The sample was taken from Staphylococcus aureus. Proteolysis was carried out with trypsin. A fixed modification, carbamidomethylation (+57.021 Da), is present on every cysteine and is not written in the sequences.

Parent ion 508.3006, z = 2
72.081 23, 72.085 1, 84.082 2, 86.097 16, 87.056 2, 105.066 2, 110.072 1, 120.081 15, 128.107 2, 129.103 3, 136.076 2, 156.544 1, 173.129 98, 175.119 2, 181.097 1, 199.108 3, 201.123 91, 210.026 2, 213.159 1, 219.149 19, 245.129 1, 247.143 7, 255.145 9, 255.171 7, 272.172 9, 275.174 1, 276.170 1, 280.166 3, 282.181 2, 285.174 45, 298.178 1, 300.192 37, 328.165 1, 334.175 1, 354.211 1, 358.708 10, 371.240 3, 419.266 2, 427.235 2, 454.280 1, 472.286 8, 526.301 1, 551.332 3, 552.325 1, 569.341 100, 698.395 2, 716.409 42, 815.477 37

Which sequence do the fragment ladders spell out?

With a charge of 2+, the precursor at m/z 508.3006 amounts to 1014.587 Da as a neutral molecule.

With water plus a proton (19.018) as the starting point, the y ladder from the C-terminus reads:
y1 175.119: +156.101 = R
y2 272.172: +97.053 = P
y3 371.240: +99.068 = V
y4 472.286: +101.046 = T
y5 569.341: +97.055 = P
y6 716.409: +147.068 = F
y7 815.477: +99.068 = V
Gap from the last y ion to MH+: 200.12 = a gap that may be L/I + S, or T + V (this step gives no order)

b ladder, starting at 1.007 for a proton, read from the N-terminus:
b2 201.123: +200.116 = a gap that may be L/I + S, or T + V (this step gives no order)
b3 300.192: +99.069 = V

Sequence with mass gaps: (200.116 Da)VFPTVPR.

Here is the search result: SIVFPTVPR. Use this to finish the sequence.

200.116 = SI (calculated 200.116)
Total: 1014.586 Da calculated, 1014.587 Da from the precursor.

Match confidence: near certain
Peak assignments:
569.341: y5
173.129: a2
201.123: b2
285.174: y5^2
716.409: y6
300.192: b3
815.477: y7
72.081: immonium V
219.149: int. VF-CO
86.097: immonium L/I
120.081: immonium F
358.708: y6^2
255.145: y2-NH3
272.172: y2
472.286: y4
247.143: int. VF
280.166: int. PTV-H2O
551.332: y5-H2O
199.108: int. PT
371.240: y3
175.119: y1
282.181: b3-H2O
698.395: y6-H2O
454.280: y4-H2O
526.301: b5-H2O
181.097: int. PT-H2O
245.129: int. FP
276.170: y5-H2O^2
213.159: int. IV
298.178: int. PTV
354.211: y3-NH3